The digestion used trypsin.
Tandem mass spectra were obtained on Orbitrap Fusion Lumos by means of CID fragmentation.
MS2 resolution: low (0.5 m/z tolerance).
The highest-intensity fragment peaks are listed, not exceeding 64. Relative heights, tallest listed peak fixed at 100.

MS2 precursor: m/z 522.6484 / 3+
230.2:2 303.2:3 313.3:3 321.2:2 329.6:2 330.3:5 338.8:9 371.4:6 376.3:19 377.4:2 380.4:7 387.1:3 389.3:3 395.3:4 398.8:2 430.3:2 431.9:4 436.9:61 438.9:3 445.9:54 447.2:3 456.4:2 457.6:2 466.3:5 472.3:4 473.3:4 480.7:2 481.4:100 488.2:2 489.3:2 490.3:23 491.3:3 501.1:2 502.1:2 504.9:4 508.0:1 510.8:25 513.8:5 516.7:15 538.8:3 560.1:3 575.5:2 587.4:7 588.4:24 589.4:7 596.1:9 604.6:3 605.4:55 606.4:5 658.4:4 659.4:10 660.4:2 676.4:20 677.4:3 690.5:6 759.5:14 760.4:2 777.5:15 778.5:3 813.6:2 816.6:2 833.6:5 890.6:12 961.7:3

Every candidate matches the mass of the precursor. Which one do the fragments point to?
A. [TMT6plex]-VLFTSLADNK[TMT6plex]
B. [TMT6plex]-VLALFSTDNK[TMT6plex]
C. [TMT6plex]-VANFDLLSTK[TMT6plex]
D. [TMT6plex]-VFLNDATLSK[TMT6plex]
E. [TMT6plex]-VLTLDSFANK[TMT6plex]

Option A.

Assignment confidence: very high, 99%
Assignments: [(481.4, "b7^2"), (436.9, "b6-18^2"), (605.4, "y3"), (445.9, "b6^2"), (588.4, "y3-17"), (490.3, "y2"), (676.4, "y4"), (376.3, "y1"), (777.5, "b5"), (516.7, "p-18^3"), (759.5, "b5-18"), (890.6, "b6"), (659.4, "y4-17"), (338.8, "y4^2"), (596.1, "b9^2"), (690.5, "b4"), (606.4, "y3 isotope"), (658.4, "y4-18"), (395.3, "y5^2"), (473.3, "y2-17"), (303.2, "y3^2"), (538.8, "b8^2"), (491.3, "y2 isotope"), (961.7, "b7"), (438.9, "y6^2"), (778.5, "b5 isotope"), (677.4, "y4 isotope"), (389.3, "b5^2"), (377.4, "y1 isotope"), (760.4, "b5-18 isotope"), (660.4, "y4-17 isotope")]